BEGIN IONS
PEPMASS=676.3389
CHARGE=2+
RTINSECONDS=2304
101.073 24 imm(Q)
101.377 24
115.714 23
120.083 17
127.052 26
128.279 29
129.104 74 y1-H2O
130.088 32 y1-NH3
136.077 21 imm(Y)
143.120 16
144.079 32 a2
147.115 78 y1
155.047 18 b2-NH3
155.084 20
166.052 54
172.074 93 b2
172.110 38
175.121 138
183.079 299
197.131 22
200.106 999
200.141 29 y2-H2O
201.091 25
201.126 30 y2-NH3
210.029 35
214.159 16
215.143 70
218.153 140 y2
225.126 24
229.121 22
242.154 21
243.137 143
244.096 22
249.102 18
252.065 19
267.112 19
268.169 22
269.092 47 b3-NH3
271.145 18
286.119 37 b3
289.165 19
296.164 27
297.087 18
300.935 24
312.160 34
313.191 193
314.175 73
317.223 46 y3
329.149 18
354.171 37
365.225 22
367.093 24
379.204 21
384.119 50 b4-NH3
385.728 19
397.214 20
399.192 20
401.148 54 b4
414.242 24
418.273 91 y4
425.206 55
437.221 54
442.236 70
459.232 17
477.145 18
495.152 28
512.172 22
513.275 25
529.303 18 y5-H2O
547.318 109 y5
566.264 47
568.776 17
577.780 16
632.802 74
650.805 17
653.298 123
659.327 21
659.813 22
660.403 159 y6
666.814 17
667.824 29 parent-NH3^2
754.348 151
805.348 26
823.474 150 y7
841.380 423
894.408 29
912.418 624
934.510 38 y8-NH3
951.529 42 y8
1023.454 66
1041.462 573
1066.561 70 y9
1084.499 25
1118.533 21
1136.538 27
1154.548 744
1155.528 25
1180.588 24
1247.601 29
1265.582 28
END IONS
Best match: NGNDQYLETVAK (confident, 99%)
PTMs: none; Mass error: +16.0 ppm; Explained intensity: 20%; Bond coverage: 10 of 11; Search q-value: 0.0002; Protein: Glycine--tRNA ligase beta subunit (glyS, A0A1D2LCX4); Residues: 302-313; Protein's organism: Brochothrix thermosphacta; Observed mass: 1350.663 Da; Order taken from the database: N1-G2
Probable second peptide in the scan: AQLEASTSEFDR, 2+, precursor 677.33. Ions: y1 175.121, b2 200.106, b3 313.191, y3 437.221, b4 442.236, b5 513.275, y4 566.264, y5 653.298, y6 754.348, y7 841.380, y8 912.418, y9 1041.462, y10 1154.548

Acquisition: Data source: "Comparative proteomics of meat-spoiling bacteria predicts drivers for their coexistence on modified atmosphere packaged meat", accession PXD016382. Conditions of this sample: material: bacterial cells; medium: meat simulation medium; time: exponential growth phase. The peptides come from proteins digested with trypsin. Instrument: Q Exactive HF-X; fragmentation: HCD.